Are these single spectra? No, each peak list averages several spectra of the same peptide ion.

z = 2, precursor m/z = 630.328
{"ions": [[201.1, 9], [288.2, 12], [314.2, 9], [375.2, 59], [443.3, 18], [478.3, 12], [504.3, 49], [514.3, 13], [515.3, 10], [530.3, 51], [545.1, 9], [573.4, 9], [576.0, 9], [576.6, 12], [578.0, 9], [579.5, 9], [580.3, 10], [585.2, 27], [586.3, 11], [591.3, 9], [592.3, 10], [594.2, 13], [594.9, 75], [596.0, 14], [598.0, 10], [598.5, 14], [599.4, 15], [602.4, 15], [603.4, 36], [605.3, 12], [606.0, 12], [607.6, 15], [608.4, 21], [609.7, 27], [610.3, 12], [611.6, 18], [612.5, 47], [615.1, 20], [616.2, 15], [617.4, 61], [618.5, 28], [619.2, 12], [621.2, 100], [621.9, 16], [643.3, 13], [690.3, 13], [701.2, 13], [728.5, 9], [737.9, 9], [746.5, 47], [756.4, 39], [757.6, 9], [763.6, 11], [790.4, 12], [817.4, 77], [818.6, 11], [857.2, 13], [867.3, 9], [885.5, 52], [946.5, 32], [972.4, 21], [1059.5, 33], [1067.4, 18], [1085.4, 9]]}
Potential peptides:
- AELEAELESIR (confidence 99%)
Chemical formula: C53H90N14O21
Monoisotopic mass: 1258.6405 Da
Bond coverage: 10 of 10
Protein: Transcriptional regulatory protein sds3 (sds3, Q9UTB6)
Stretches of unproven order: none
Fragment annotation:
ion	m/z
b2	201.1
y2	288.2
b3	314.2
y3	375.2
b4	443.3
y4	504.3
b5	514.3
y9²⁺	530.3
y10²⁺	594.9
y5-H2O	599.4
y5	617.4
y5 13C	618.5
parent-H2O²⁺	621.2
b6	643.3
y6	746.5
b7	756.4
b7 13C	757.6
y7	817.4
y7 13C	818.6
b8	885.5
y8	946.5
b9	972.4
y9	1059.5
b10	1085.4

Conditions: Organism: Schizosaccharomyces pombe. Which fragmentation method? CID. The fragment scans are low resolution (about ±0.5 m/z).